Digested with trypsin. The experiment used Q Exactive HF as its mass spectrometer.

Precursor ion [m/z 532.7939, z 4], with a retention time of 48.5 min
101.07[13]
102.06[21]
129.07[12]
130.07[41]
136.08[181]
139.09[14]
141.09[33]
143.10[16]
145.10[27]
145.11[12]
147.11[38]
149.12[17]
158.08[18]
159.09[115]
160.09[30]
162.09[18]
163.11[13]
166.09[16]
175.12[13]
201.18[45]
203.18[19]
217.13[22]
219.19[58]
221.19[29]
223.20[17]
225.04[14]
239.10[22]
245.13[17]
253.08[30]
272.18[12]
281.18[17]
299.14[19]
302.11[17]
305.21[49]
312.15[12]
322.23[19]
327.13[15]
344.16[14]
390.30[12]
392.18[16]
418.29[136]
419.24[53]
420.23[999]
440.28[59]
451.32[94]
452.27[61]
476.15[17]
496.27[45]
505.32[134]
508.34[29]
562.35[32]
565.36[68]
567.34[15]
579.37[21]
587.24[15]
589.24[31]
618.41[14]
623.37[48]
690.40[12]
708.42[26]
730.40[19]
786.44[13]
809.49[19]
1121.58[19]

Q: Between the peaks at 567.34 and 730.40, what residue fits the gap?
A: Difference 163.06, in line with tyrosine (Y) (residue mass 163.06).

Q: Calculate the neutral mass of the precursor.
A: With 1.00728 as the proton mass, (m/z − 1.00728) × 4 = 2127.146 Da.

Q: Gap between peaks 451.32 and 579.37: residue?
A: gap=128.05; residue=glutamine (Q); residue mass=128.06

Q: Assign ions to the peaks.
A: y1 (451.32); y2 (579.37); y3 (708.42); b2 (567.34); b3 (730.40); b6 (1121.58); y2-17 (562.35); y3-18 (690.40); imm. Q (101.07); imm. E (102.06); imm. Y (136.08); imm. W (159.09)

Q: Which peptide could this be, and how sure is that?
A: (+304.21)-VYYYLDWIEQK(+304.21)
Chance of being right: 99%